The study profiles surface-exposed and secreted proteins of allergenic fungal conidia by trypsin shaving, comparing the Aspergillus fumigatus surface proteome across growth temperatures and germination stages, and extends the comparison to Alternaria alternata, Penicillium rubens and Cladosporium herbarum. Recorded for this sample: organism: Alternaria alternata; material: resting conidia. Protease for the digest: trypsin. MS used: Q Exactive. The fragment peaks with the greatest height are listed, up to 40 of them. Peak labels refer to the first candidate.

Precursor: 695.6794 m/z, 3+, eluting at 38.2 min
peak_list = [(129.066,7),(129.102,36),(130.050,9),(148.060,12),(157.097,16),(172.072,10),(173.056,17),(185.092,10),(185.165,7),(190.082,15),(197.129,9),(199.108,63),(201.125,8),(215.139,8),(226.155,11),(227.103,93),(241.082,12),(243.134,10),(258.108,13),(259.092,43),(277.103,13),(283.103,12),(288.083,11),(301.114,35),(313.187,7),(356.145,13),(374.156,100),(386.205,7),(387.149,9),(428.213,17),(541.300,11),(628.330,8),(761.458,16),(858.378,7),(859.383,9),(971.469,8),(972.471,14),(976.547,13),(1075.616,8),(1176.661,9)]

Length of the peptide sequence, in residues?
19 amino acid residues.

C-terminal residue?
Glutamate (E).

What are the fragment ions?
y1-H2O 130.050, y1 148.060, b3++ 157.097, b2 185.092, internal AGE 258.108, y2-H2O 259.092, y2 277.103, b3 313.187, y3-H2O 356.145, y3 374.156, internal KAGE 386.205, b4 428.213, b5 541.300, b6 628.330, b8 858.378, b9 971.469

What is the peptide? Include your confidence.
SPKDISDDIKAGEIEIPEE
Chance of being right: 99%

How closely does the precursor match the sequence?
Theory gives m/z 695.6793; the error is then +0.1 ppm.

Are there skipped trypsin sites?
2: after K3 and K10.